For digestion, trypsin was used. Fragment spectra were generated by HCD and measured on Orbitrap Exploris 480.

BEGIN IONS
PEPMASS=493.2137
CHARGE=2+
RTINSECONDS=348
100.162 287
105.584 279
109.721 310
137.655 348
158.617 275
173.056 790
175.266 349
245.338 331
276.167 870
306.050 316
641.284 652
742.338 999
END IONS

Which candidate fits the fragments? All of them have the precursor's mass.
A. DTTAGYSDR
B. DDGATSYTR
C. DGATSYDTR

C, that is, DGATSYDTR.

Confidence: almost certain, 99%
Peak assignments: 742.34 (y(6)), 276.17 (y(2)), 173.06 (b(2)), 641.28 (y(5))